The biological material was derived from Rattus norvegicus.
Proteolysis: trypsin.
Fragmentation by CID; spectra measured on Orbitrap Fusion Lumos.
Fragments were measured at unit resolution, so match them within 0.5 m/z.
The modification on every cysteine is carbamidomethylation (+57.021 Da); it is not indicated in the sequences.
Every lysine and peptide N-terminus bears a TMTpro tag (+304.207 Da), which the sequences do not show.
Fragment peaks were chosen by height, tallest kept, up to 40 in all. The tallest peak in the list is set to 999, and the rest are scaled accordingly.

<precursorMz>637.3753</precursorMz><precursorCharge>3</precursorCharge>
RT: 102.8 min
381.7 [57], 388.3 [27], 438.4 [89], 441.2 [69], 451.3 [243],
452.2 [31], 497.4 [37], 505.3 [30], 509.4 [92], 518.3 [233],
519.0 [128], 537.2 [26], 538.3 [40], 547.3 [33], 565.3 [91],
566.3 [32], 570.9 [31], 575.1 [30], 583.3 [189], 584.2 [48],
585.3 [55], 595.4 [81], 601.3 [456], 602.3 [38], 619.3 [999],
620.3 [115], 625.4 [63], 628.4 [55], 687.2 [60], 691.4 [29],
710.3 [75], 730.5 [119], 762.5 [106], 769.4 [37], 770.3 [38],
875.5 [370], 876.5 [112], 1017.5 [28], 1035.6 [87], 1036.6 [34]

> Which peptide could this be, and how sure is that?
1. VSSIAIPDLDGSK (99%)

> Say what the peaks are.
y1: 451.3
y2: 538.3
y3: 595.4
y7: 1035.6
y7^2+: 518.3
b4: 691.4
b5: 762.5
b6: 875.5
b6^2+: 438.4
b9^2+: 601.3
b12^2+: 730.5
y7-18: 1017.5
y7-18^2+: 509.4
y1 isotope: 452.2
b6 isotope: 876.5
y7 isotope: 1036.6

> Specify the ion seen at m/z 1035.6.
m/z 1035.6 is labelled y7, which refers to the last 7 residues (PDLDGSK), charge 1+.

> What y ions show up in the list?
y1, y2, y3 and y7.